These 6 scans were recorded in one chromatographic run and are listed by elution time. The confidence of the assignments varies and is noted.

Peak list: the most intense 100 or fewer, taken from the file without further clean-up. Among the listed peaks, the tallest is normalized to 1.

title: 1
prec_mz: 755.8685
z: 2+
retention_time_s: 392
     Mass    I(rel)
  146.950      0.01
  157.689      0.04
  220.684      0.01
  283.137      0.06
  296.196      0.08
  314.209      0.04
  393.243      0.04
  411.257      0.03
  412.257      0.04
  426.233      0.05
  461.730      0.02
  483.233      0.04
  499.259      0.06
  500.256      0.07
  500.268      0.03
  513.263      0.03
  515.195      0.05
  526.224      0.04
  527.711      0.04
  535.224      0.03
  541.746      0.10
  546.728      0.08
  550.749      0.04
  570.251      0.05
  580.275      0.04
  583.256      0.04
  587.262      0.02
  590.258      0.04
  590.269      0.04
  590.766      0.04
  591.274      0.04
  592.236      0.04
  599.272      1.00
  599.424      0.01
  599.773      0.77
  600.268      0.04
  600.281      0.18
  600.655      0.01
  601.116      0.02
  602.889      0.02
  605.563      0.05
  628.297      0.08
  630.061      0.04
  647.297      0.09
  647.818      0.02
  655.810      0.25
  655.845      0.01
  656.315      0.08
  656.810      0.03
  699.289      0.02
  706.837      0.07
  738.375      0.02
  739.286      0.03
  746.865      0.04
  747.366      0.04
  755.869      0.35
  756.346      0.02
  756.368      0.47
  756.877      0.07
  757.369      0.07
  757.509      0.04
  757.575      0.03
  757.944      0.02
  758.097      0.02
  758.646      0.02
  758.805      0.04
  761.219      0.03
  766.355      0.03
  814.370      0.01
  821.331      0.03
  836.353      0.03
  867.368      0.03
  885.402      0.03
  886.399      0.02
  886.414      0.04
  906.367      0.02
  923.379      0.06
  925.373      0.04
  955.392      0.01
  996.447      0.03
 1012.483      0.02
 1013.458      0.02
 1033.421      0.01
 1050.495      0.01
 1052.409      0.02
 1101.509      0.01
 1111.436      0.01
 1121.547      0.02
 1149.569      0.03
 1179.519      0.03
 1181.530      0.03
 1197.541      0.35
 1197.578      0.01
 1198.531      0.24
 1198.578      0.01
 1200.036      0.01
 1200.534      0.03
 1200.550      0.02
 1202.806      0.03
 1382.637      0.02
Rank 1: VTIPSQEQEHSQK [secure, 99%]
Peak identities:
499.259: y4
628.297: y5
885.402: y7
1013.458: y8
550.749: y9^2+
1197.541: y10
599.272: y10^2+
655.810: y11^2+
314.209: b3
411.257: b4
1012.483: b9
996.447: y8-NH3
541.746: y9-H2O^2+
1179.519: y10-H2O
590.269: y10-H2O^2+
590.766: y10-NH3^2+
647.297: y11-NH3^2+
296.196: b3-H2O
393.243: b4-H2O
738.375: b7-NH3
746.865: precursor-H2O^2+
747.366: precursor-NH3^2+
755.869: precursor^2+
426.233: int IPSQ
570.251: int PSQEQ
699.289: int PSQEQE
599.773: y10^2+ 13C
656.315: y11^2+ 13C
756.368: precursor^2+ 13C
756.877: precursor^2+ 13C2
886.399: y7 13C

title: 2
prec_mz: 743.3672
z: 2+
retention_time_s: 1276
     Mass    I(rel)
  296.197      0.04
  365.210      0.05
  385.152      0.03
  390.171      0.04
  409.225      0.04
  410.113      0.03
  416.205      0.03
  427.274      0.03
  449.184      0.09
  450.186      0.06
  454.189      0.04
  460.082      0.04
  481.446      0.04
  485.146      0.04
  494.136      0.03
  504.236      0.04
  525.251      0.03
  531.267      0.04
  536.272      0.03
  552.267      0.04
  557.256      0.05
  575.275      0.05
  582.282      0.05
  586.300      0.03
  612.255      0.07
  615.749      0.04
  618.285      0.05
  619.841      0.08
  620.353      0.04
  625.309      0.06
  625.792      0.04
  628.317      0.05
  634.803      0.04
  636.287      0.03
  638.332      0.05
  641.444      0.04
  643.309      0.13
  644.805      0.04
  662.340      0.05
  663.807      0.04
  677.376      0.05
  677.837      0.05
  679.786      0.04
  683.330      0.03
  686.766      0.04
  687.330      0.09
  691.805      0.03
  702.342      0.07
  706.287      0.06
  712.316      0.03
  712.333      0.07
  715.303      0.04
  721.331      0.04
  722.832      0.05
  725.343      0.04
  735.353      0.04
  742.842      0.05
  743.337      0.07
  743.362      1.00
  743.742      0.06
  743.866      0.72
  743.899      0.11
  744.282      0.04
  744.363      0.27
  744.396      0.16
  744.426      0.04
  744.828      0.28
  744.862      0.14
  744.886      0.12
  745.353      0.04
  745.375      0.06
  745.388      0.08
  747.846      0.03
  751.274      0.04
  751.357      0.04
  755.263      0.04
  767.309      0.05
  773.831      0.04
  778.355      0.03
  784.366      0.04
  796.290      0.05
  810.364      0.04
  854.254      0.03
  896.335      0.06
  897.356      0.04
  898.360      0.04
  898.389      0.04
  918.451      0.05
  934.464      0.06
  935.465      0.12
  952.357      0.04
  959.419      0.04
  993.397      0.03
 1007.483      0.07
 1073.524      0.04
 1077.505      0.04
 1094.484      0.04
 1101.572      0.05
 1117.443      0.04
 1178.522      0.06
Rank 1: SLDVHEETISVEK [uncertain, 40%] / another sequence or form [uncertain, 60%]
Peak identities:
934.464: y8
536.272: y9^2+
643.309: y11^2+
552.267: b5
810.364: b7
634.803: y11-NH3^2+

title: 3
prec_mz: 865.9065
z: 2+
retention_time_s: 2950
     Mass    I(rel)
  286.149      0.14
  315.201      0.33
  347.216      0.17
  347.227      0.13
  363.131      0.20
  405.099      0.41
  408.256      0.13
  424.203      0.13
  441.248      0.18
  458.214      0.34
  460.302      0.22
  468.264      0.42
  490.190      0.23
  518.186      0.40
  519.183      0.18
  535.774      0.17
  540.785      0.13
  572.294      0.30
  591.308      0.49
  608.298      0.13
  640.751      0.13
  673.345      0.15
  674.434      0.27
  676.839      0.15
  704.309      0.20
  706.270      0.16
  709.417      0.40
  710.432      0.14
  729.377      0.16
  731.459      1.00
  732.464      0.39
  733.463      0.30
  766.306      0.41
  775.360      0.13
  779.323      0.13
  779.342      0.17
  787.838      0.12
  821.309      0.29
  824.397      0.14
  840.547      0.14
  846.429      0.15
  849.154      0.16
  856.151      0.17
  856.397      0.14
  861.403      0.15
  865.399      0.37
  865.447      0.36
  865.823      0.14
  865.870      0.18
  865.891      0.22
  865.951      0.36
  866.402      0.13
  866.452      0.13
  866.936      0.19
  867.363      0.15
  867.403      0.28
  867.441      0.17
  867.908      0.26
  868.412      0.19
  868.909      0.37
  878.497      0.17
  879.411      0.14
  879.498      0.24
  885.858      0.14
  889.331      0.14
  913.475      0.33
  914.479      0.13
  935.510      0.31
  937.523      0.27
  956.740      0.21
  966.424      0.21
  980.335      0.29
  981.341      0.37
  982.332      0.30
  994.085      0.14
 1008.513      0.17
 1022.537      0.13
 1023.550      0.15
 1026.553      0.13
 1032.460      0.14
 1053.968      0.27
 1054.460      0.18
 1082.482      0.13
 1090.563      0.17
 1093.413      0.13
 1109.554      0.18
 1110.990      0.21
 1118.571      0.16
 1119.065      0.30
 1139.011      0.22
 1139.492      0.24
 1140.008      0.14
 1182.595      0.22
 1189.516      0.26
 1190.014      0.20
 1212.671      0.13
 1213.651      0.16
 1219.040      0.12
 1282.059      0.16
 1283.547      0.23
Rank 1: C[Carbamidomethyl]EDIWLGM[Oxidation]PSPIPAK with an M+1 precursor [uncertain, 60%] / another sequence or form [uncertain, 40%]
Peak identities:
315.201: y3
709.417: y7
913.475: y9
1026.553: y10
405.099: b3
518.186: b4
1054.460: b9-CH4SO
490.190: a4
856.397: precursor-H2O^2+
914.479: y9 13C

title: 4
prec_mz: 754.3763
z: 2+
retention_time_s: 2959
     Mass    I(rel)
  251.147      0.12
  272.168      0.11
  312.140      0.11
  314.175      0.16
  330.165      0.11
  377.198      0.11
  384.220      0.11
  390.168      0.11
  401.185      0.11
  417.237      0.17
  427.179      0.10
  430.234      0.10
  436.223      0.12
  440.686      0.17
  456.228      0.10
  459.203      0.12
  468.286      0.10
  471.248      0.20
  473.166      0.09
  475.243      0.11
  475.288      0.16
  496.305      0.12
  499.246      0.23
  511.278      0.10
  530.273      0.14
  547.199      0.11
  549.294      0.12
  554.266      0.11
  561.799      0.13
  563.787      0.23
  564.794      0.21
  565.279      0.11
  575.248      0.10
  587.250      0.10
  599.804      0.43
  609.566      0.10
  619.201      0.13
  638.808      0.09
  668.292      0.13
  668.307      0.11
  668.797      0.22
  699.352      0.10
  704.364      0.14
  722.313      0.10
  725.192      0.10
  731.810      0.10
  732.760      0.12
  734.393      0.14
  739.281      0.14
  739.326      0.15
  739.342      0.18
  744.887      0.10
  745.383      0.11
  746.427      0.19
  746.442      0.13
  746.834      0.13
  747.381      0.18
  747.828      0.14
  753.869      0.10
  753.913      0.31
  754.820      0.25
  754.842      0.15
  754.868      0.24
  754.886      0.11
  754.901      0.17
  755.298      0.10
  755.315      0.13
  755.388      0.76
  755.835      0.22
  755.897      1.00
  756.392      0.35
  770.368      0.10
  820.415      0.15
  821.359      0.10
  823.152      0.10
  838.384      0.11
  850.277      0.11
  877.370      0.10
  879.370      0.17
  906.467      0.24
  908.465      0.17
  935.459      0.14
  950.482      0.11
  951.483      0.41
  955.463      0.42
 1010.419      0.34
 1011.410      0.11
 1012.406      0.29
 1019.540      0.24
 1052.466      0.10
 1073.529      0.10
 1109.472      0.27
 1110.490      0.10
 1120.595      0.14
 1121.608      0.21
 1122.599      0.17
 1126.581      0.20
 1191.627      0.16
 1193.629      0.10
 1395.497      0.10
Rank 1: MGGAATIC[Carbamidomethyl]SAIVSAAK [probable, 90%]
Peak identities:
475.288: y5
746.442: y8
906.467: y9
1019.540: y10
1120.595: y11
1191.627: y12
745.383: precursor-H2O^2+

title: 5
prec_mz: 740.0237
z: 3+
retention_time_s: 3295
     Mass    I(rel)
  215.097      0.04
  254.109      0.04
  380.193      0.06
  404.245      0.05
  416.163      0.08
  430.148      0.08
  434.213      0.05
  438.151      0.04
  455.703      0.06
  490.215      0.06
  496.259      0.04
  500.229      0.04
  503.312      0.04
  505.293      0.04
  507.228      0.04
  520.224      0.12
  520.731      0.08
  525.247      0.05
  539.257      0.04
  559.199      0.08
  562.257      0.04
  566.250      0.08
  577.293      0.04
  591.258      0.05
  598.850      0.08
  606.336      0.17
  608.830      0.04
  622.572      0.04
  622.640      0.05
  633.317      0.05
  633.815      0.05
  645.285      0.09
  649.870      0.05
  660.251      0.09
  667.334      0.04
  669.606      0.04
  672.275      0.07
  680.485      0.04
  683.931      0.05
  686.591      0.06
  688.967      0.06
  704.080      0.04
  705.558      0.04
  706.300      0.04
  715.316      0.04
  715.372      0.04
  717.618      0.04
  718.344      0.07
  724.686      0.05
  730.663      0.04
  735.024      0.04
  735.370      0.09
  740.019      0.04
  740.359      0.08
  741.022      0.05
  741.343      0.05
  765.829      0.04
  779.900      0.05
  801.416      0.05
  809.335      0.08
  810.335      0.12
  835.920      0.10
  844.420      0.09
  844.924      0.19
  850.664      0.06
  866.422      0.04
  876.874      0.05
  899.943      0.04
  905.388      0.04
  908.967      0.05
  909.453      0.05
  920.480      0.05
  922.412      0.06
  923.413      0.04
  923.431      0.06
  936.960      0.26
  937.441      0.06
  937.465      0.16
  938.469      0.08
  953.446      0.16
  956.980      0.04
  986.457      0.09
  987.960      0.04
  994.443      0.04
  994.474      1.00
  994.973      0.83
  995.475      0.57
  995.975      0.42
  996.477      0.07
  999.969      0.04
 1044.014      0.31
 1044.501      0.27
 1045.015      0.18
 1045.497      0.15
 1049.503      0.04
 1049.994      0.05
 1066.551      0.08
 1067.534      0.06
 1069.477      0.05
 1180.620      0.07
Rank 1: MVN[Deamidated]GQEELHIISMETTSIGK [secure, 98%]
Peak identities:
404.245: y4
505.293: y5
606.336: y6
735.370: y7
866.422: y8
953.446: y9
1066.551: y10
715.372: y13^2+
779.900: y14^2+
844.420: y15^2+
936.960: y17^2+
994.474: y18^2+
1044.014: y19^2+
660.251: b6
520.224: b9^2+
633.317: b11^2+
718.344: y7-NH3
1049.503: y10-NH3
525.247: y10-NH3^2+
835.920: y15-NH3^2+
899.943: y16-NH3^2+
740.019: precursor^3+
500.229: int QEEL
633.815: b11^2+ 13C
740.359: precursor^3+ 13C
937.465: y17^2+ 13C
994.973: y18^2+ 13C
995.475: y18^2+ 13C2
995.975: y18^2+ 13C3

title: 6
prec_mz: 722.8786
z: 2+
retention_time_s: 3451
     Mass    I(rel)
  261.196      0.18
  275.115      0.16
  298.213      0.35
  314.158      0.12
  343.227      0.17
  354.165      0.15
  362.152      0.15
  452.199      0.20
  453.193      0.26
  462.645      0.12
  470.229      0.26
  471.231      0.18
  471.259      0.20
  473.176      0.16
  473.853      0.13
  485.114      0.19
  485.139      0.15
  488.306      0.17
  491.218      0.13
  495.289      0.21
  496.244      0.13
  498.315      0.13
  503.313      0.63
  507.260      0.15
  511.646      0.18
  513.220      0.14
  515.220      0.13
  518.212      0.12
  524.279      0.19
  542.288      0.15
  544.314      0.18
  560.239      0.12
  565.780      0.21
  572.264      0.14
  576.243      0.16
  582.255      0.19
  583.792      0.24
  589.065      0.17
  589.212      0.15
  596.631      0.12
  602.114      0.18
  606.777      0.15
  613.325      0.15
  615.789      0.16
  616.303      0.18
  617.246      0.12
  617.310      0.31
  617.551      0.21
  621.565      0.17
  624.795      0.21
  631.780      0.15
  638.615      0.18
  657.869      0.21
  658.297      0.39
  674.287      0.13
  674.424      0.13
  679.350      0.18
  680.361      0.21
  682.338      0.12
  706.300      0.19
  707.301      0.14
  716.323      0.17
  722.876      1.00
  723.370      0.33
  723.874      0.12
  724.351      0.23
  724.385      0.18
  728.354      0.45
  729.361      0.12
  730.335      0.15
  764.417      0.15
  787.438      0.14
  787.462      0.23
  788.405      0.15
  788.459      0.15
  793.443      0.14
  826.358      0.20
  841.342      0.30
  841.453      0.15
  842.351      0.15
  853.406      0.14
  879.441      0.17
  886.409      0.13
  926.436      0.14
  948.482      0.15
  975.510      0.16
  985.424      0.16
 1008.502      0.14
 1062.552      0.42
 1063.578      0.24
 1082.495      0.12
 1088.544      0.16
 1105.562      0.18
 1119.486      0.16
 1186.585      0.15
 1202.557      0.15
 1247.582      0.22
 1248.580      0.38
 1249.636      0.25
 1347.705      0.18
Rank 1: PVWSGMNVAGVSLK [uncertain, 55%] / another sequence or form [uncertain, 45%]
Peak identities:
503.313: y5
787.462: y8
975.510: y10
1062.552: y11
1347.705: y13
470.229: b4
658.297: b6
616.303: y12-NH3^2+
853.406: b8-H2O
722.876: precursor^2+
788.459: y8 13C

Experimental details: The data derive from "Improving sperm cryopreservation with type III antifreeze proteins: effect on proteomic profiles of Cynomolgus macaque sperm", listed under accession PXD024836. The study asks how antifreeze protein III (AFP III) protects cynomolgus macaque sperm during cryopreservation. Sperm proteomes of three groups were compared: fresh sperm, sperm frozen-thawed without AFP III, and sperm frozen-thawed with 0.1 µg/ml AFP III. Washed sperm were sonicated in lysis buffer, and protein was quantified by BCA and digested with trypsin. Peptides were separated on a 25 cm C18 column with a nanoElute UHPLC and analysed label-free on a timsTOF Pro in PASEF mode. Conditions of this sample: organism: Macaca fascicularis; material: sperm. The protease here was trypsin. The experiment used timsTOF Pro as its mass spectrometer.